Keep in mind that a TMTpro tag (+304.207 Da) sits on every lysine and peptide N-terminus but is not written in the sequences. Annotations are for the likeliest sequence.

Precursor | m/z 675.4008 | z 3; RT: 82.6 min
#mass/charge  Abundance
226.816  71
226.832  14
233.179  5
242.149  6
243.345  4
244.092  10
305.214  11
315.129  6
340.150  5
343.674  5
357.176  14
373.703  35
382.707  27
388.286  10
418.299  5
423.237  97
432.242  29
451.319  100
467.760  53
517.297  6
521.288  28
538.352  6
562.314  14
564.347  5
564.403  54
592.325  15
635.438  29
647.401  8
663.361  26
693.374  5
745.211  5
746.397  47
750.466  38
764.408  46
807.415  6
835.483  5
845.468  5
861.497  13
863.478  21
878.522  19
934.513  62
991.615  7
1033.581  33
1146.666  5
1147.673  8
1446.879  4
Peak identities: {"451.319": "y(1) +K", "564.403": "y(2) +L", "635.438": "y(3) +A", "750.466": "y(4) +D", "878.522": "y(5) +Q", "991.615": "y(6) +I", "521.288": "b(2) +TN[Deamidated]", "592.325": "b(3) +A", "663.361": "b(4) +A", "764.408": "b(5) +T", "863.478": "b(6) +V", "934.513": "b(7) +A", "1033.581": "b(8) +V", "1146.666": "b(9) +I", "861.497": "y(5)-NH3", "746.397": "b(5)-H2O", "845.468": "b(6)-H2O", "835.483": "a(6)", "242.149": "int(IQ)", "244.092": "int(QD)", "315.129": "int(QDA)", "357.176": "int(IQD)", "305.214": "intact tag"}
Likeliest peptide: TN[Deamidated]AATVAVIQDALK, 0.98
Elemental formula: C77[13C]14H156N18[15N]4O28
Monoisotopic mass: 2023.1811 Da
Error: -0.2 ppm
Intensity explained: 58%
Bonds covered: 12 of 13

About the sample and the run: Cleavage enzyme: trypsin. The experiment used Orbitrap Fusion Lumos as its mass spectrometer.